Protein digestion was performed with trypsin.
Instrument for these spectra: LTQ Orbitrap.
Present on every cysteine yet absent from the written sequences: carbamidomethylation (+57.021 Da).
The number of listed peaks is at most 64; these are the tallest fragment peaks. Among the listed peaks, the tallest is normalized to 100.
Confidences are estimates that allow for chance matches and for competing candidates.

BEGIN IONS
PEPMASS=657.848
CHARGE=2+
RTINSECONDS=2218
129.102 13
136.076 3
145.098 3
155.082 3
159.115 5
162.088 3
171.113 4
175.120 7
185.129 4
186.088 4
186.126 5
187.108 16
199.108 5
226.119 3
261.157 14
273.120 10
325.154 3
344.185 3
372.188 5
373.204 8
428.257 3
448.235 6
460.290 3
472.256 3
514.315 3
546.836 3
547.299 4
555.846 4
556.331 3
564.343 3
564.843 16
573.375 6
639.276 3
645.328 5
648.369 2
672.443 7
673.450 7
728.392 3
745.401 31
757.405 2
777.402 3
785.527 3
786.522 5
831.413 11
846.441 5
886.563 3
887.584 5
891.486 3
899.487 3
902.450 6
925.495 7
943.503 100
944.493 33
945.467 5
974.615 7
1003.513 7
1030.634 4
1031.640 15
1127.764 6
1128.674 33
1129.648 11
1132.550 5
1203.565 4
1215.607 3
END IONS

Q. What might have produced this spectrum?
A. VSGQPTPTVSWR
How sure: 99%
Also possible: none

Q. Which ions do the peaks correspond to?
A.
a2: 159.12
y1: 175.12
b2: 187.11
b3-H2O: 226.12
int(SGQ): 273.12
b4: 372.19
y6(2+): 373.20
y3: 448.24
y8(2+): 472.26
y4: 547.30
y6: 745.40
y7: 846.44
y8-H2O: 925.50
y8: 943.50
y11: 1215.61

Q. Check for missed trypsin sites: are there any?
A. None were missed.